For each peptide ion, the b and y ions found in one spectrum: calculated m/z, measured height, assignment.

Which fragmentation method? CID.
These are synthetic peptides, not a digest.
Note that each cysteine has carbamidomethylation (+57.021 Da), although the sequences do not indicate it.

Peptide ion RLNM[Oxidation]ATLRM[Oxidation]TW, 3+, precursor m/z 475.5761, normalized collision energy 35
205.10	27	y1
266.14	20	b4 2+
270.19	3	b2
301.66	17	b5 2+
305.14	1	y4 2+
306.14	5	y2
352.18	35	b6 2+
361.69	10	y5 2+
384.24	7	b3
408.72	5	b7 2+
412.21	11	y6 2+
453.18	11	y3
486.77	12	b8 2+
521.25	2	y8 2+
531.27	13	b4
560.29	8	b9 2+
578.27	2	y9 2+
602.31	64	b5
609.28	21	y4
610.82	100	b10 2+
634.81	2	y10 2+
703.36	7	b6
722.37	22	y5
816.44	1	b7
823.41	9	y6
894.45	1	y7
972.54	1	b8

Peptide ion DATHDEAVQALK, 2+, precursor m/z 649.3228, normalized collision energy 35
187.07	1	b2
260.20	6	y2
288.12	2	b3
315.20	1	y6 2+
331.23	9	y3
335.13	1	b6 2+
370.65	1	b7 2+
420.18	5	b8 2+
425.18	11	b4
437.24	1	y8 2+
459.29	14	y4
484.21	8	b9 2+
505.77	100	y9 2+
519.73	14	b10 2+
540.20	16	b5
556.29	63	y10 2+
558.36	10	y5
576.27	1	b11 2+
591.81	42	y11 2+
629.40	18	y6
669.25	8	b6
740.28	17	b7
758.44	27	y7
839.35	19	b8
873.47	64	y8
967.41	13	b9
1010.53	21	y9
1038.45	27	b10
1111.57	2	y10
1151.53	18	b11

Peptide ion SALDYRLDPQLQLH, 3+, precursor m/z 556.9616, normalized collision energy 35
156.08	1	y1
159.08	1	b2
199.11	1	y3 2+
255.66	1	y4 2+
269.16	1	y2
272.16	3	b3
353.68	1	b6 2+
368.21	20	y6 2+
387.19	2	b4
397.22	1	y3
410.22	1	b7 2+
425.72	1	y7 2+
467.74	11	b8 2+
482.27	1	y8 2+
510.30	3	y4
516.26	1	b9 2+
550.25	1	b5
560.32	1	y9 2+
580.29	3	b10 2+
636.83	1	b11 2+
638.36	1	y5
641.85	18	y10 2+
699.36	42	y11 2+
700.86	8	b12 2+
706.35	1	b6
735.41	10	y6
755.90	100	y12 2+
757.40	14	b13 2+
791.42	2	y13 2+
819.44	1	b7
850.44	1	y7
934.46	7	b8
963.53	1	y8
1031.52	1	b9
1272.66	1	b11

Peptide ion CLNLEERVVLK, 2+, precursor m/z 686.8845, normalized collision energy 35
260.20	29	y2
274.12	21	b2
359.27	18	y3
372.24	6	y6 2+
388.16	31	b3
458.22	30	b7 2+
458.33	30	y4
493.31	17	y8 2+
501.25	25	b4
507.76	53	b8 2+
550.33	44	y9 2+
557.29	55	b9 2+
606.87	19	y10 2+
613.83	44	b10 2+
614.43	54	y5
630.29	48	b5
743.48	35	y6
759.33	8	b6
872.52	50	y7
915.44	16	b7
985.60	26	y8
1014.50	40	b8
1099.65	43	y9
1113.57	96	b9
1212.73	1	y10
1226.66	100	b10